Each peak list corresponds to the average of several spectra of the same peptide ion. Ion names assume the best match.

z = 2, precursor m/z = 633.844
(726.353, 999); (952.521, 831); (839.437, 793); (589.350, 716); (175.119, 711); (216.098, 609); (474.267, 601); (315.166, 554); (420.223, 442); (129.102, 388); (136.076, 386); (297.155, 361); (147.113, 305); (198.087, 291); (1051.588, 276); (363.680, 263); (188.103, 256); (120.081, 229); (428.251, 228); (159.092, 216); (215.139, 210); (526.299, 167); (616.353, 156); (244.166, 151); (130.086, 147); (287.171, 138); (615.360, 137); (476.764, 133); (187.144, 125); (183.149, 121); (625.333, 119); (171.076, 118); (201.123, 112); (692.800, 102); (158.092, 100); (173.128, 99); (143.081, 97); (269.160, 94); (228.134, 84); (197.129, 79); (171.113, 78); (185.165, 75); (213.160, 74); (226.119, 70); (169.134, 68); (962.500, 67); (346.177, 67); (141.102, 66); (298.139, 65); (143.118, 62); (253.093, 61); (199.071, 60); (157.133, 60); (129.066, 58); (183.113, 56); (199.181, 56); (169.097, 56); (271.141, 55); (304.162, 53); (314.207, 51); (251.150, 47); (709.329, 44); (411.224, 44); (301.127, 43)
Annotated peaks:
y1: 175.12
y2: 304.16
y4: 474.27
y6: 726.35
y6^2: 363.68
y7: 839.44
y7^2: 420.22
y8: 952.52
y8^2: 476.76
y9: 1051.59
y9^2: 526.30
b2: 216.10
b3: 315.17
b4: 428.25
y1-NH3: 158.09
y6-NH3: 709.33
b2-H2O: 198.09
b2-NH3: 199.07
b3-H2O: 297.16
b3-NH3: 298.14
b4-NH3: 411.22
a2: 188.10
a3: 287.17
p-NH3^2: 625.33
int(GI-CO): 143.12
int(GI): 171.11
int(TV-CO): 173.13
int(TV-H2O): 183.11
int(VL-CO): 185.17
int(TV): 201.12
int(VL): 213.16
int(IH): 251.15
int(HD): 253.09
int(TVL): 314.21
Proposed peptide: NTVLIHDGIER
Reliability: 99%
Mods: none; Theoretical neutral mass: 1265.6728 Da; Bond coverage: 7 of 10

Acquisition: The sample under study is from Escherichia coli. Fragmentation method: HCD.